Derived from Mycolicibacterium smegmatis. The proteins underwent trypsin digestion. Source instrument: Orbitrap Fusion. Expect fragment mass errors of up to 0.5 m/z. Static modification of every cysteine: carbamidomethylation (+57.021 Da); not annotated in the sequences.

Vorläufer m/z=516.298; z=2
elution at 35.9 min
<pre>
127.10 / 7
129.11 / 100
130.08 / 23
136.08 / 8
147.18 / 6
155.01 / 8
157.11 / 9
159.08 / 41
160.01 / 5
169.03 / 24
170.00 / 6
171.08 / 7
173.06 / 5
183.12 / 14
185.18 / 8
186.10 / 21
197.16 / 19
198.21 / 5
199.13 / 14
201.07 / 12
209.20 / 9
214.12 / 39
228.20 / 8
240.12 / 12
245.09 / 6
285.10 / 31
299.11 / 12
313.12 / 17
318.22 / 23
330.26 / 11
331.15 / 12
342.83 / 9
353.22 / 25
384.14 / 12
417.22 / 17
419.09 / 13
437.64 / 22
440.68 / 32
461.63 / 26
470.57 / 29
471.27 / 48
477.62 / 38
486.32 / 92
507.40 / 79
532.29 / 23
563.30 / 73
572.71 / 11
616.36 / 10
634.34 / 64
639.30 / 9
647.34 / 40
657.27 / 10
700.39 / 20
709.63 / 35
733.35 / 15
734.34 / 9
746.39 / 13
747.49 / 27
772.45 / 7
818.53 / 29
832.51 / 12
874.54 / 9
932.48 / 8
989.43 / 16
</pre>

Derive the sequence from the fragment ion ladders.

For the precursor at m/z 516.298 in charge state 2+, the neutral mass is 1030.581 Da.

Start at 19.018 (water plus a proton) and follow the y series from the C-terminus:
y1 147.18: +128.16 = K/Q
y 563.30: +416.12 = unidentified residues
y 634.34: +71.04 = A
y 747.49: +113.15 = L/I
y 818.53: +71.04 = A
y 932.48: +113.95 = N
Gap from the last y ion to MH+: 99.11 = V

b series from the N-terminal end, starting value H+ (1.007):
b2 214.12: +213.11 = a gap that fits G + R, or N + V (order open)
b3 285.10: +70.98 = A

Putting the steps together: VNALA<gap 416.12>(K/Q). This is not a full sequence. Leu and Ile weigh the same, so both are written L.

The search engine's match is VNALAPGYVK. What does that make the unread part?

Gap 416.12 -> PGYV (416.206)
Its calculated mass is 1030.581 Da, and the precursor gives 1030.581.

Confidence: high
Fragment matches:
129.11 → y1-H2O
507.40 → parent-H2O^2
563.30 → y5
634.34 → y6
214.12 → b2
285.10 → b3
818.53 → y8
747.49 → y7
186.10 → a2
197.16 → b2-NH3
616.36 → y6-H2O
932.48 → y9
136.08 → immonium Y
228.20 → y2-H2O
147.18 → y1